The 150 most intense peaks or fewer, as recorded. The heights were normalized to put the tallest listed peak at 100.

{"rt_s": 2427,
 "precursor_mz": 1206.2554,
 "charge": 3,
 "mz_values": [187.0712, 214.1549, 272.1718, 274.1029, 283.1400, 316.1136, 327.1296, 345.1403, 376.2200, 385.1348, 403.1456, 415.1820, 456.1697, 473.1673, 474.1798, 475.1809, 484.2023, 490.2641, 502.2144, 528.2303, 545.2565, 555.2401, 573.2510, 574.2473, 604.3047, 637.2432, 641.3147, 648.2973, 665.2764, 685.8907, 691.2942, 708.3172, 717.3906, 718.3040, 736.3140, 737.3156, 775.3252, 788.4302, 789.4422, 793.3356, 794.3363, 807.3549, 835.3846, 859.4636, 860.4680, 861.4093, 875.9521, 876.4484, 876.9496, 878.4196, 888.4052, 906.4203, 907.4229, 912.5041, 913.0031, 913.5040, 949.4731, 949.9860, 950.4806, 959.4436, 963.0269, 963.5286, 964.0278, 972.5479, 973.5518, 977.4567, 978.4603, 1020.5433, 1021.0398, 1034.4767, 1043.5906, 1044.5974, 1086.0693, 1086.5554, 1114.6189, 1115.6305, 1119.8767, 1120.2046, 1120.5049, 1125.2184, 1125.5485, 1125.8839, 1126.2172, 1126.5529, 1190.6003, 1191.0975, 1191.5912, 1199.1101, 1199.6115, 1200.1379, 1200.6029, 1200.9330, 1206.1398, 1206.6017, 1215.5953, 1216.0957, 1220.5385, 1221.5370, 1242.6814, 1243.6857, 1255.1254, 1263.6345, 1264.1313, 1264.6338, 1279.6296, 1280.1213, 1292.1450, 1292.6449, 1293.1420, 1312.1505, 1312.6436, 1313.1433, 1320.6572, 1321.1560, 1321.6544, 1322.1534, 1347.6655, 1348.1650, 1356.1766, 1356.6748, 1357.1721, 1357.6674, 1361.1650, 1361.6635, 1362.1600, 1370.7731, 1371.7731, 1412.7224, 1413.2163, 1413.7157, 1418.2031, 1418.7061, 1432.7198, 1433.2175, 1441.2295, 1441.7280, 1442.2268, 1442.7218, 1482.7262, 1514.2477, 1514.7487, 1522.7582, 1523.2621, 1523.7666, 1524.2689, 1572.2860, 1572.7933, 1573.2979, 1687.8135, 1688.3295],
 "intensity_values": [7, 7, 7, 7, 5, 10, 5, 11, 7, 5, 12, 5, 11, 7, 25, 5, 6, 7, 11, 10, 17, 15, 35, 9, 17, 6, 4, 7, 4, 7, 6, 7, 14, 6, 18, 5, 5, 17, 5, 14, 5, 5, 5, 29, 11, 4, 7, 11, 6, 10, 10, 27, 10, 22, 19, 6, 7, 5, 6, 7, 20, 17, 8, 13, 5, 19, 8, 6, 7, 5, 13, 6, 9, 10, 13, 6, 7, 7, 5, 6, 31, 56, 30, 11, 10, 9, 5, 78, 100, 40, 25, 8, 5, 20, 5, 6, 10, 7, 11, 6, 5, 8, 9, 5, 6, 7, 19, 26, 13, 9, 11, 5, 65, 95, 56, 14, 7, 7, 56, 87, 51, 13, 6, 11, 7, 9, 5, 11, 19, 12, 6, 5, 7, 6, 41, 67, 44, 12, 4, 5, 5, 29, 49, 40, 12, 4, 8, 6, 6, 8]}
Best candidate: ASGEEVYGLAGGEPEMDTPENIKQAAIAALNNGATK
Match probability: 99%
Could also be: nothing close
PTMs: none; Error: +2.2 ppm; Explained intensity: 78%; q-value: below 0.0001; Precursor neutral mass: 3615.744 Da
Peak labels:
  1199.6115 y23^2 iso1
  1321.1560 y26^2 iso1
  1356.6748 y27^2 iso1
  1199.1101 y23^2
  1441.7280 y29^2 iso1
  1320.6572 y26^2
  1356.1766 y27^2
  1321.6544 y26^2 iso2
  1357.1721 y27^2 iso2
  1523.2621 y30^2 iso1
  1442.2268 y29^2 iso2
  1441.2295 y29^2
  1523.7666 y30^2 iso2
  573.2510 b6
  1522.7582 y30^2
  859.4636 y9
  906.4203 b9
  1292.6449 y25^2 iso1
  474.1798 b5
  912.5041 y18^2
  963.0269 y19^2
  1292.1450 y25^2
  977.4567 b10
  1413.2163 y28^2 iso1
  913.0031 y18^2 iso1
  736.3140 b7
  963.5286 y19^2 iso1
  604.3047 y6
  545.2565 a6
  788.4302 y8
  555.2401 b6-H2O
  793.3356 b8
  1322.1534 y26^2 iso3
  717.3906 y7
  1114.6189 y12
  1293.1420 y25^2 iso2
  972.5479 y10
  1043.5906 y11
  1357.6674 y27^2 iso3
  1413.7157 y28^2 iso2
  1442.7218 y29^2 iso3
  1524.2689 y30^2 iso3
  403.1456 internal-SGEE
  1242.6814 y13
  1412.7224 y28^2
  860.4680 y9 iso1
  345.1403 b4
  1312.6436 y26-NH3^2 iso1
  456.1697 b5-H2O
  1220.5385 b13
  1190.6003 y23-NH3^2
  316.1136 internal-GEE
  907.4229 b9 iso1
  888.4052 b9-H2O
  1370.7731 y14
  1312.1505 y26-NH3^2
  1191.0975 y23-NH3^2 iso1
  1086.0693 y21^2
  1264.1313 y24^2 iso1
  1572.7933 y31^2 iso1
  1263.6345 y24^2
  964.0278 y19^2 iso2
  978.4603 b10 iso1
  1347.6655 y27-NH3^2
  490.2641 y5
  1348.1650 y27-NH3^2 iso1
  274.1029 internal-SGE
  685.8907 y14^2
  959.4436 b10-H2O
  376.2200 y4
  187.0712 internal-GE
  1021.0398 y20^2 iso1
  1432.7198 y29-NH3^2
  1221.5370 b13 iso1
  708.3172 a7
  473.1673 internal-PEMD
  1020.5433 y20^2
  1115.6305 y12 iso1
  1433.2175 y29-NH3^2 iso1
  913.5040 y18^2 iso2
  718.3040 b7-H2O
  1044.5974 y11 iso1
  1573.2979 y31^2 iso2
  1243.6857 y13 iso1
  737.3156 b7 iso1
  1371.7731 y14 iso1
  973.5518 y10 iso1
  775.3252 b8-H2O
  1514.7487 y30-NH3^2 iso1
  415.1820 internal-GEEV
  1255.1254 y24-NH3^2
  1264.6338 y24^2 iso2
  1034.4767 b11
  327.1296 b4-H2O
  794.3363 b8 iso1
  1313.1433 y26-NH3^2 iso2
  1514.2477 y30-NH3^2
  475.1809 b5 iso1
  1191.5912 y23-NH3^2 iso2
  1572.2860 y31^2

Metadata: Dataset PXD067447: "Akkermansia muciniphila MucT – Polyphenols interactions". Source species: Akkermansia muciniphila ATCC BAA-835. Experimental condition: strain: MucT (ATCC BAA-835); material: cells; medium: basal medium; treatment: vehicle control; time: 12 h. The peptides come from proteins digested with trypsin. The peptide ions were fragmented by HCD; the mass spectrometer was Orbitrap Exploris 480.